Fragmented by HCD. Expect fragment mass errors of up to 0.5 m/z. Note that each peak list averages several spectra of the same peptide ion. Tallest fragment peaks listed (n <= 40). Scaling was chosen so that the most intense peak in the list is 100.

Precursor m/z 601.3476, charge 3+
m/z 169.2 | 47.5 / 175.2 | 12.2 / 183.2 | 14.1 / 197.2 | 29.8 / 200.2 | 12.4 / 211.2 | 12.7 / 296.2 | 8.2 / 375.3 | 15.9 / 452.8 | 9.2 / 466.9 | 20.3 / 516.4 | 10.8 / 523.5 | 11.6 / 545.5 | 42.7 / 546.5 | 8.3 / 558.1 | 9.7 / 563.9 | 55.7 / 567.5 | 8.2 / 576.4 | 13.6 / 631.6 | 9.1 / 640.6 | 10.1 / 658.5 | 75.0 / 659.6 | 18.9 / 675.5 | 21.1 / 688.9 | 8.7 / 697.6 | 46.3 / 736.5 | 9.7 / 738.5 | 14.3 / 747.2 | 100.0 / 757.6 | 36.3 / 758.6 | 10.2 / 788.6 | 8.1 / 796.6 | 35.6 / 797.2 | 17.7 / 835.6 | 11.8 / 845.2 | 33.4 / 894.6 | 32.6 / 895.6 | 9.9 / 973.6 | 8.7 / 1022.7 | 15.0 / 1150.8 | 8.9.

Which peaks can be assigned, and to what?
y1 (175.2), y3 (375.3), y5 (545.5), y6 (658.5), y7 (757.6), y8 (894.6), y9 (1022.7), y10 (1150.8), y11(2+) (640.6), y12(2+) (697.6), y13(2+) (747.2), y14(2+) (796.6), y15(2+) (845.2), b2 (211.2), b5 (523.5), y11-18(2+) (631.6), a2 (183.2), y15(3+) or b10-18(2+) (563.9), y5 isotope (546.5), y6 isotope (659.6), y7 isotope (758.6), y8 isotope (895.6)

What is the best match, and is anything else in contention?
IPVVNEQQHVIGIVTR [0.99]

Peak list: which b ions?
b2 and b5.

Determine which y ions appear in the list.
y1, y3, y5, y6, y7, y8, y9, y10, y11, y12, y13, y14 and y15.

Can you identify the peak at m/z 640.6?
The peak at m/z 640.6 is the ion y11(2+), which here means the last 11 residues (EQQHVIGIVTR), charge 2+.

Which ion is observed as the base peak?
The peak at m/z 747.2 is assigned to y13(2+), which represents the last 13 residues (VNEQQHVIGIVTR), charge 2+.